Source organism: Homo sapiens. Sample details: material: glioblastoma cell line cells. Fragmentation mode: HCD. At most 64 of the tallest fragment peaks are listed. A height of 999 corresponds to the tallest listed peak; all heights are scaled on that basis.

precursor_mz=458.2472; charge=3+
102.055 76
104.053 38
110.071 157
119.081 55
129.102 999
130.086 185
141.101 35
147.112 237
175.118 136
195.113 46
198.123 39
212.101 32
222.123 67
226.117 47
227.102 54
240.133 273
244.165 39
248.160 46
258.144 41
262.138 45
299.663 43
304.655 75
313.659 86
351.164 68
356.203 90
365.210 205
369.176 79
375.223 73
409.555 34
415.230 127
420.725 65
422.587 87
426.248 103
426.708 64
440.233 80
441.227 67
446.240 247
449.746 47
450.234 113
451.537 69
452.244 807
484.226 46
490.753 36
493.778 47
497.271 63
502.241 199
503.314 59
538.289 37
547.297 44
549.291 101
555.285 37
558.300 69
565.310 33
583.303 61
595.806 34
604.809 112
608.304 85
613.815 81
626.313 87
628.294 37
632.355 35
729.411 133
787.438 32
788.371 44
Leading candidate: EKEKEPEKLDK
Match probability: 99%
Not ruled out: n/a
Modified residues: none
Molecular formula: C59H101N15O22
Theoretical neutral mass: 1371.7246 Da
Matched intensity: 65%
Organism: Homo sapiens
Neutral mass: 1371.720 Da
What each peak is: 102.06 a1, 129.10 y1-18, 130.09 y1-17, 147.11 y1, 227.10 int EP, 240.13 b2-18, 258.14 b2, 262.14 y2, 313.66 b5-18(2+), 356.20 y6-18(2+), 365.21 y6(2+), 369.18 b3-18, 375.22 y3, 415.23 y10(3+), 420.73 y7-18(2+), 426.71 b7-18(2+), 452.24 prec-18(3+), 490.75 b8-18(2+), 493.78 y8(2+), 497.27 b4-18, 503.31 y4, 547.30 b9-18(2+), 549.29 y9-18(2+), 558.30 y9(2+), 583.30 int PEKLD, 604.81 b10-18(2+), 613.82 b10(2+), 626.31 b5-18, 632.36 y5, 729.41 y6